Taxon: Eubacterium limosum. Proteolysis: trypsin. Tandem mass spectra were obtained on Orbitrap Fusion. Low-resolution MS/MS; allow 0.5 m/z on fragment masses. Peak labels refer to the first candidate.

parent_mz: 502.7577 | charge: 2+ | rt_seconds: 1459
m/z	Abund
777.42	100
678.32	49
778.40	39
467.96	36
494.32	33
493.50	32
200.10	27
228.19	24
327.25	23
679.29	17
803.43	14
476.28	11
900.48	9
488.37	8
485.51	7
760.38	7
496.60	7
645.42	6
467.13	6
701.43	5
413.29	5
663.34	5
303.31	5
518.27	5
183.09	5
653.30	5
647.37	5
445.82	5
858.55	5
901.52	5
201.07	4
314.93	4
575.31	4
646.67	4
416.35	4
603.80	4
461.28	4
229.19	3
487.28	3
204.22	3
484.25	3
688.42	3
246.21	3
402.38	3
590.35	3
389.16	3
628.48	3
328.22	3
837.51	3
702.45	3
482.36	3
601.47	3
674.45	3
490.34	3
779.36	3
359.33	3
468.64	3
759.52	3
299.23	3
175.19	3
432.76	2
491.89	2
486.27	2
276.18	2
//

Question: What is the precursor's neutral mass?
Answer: Neutral mass: 1003.501 Da; formula: (m/z − 1.00728) × 2.

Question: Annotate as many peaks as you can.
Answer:
mz,ion
200.10,a2
228.19,b2
276.18,y2
299.23,a3
327.25,b3
487.28,b4
493.50,p-H2O++
518.27,y4
678.32,y5
679.29,y5 isotope
701.43,a6
760.38,y6-NH3
777.42,y6
778.40,y6 isotope
858.55,b7

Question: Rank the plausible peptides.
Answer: NLVC[Carbamidomethyl]ELEK
Confidence: very high, 99%

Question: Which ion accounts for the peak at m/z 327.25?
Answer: Peak at m/z 327.25, assigned b3: the first 3 residues (NLV), charge 1+.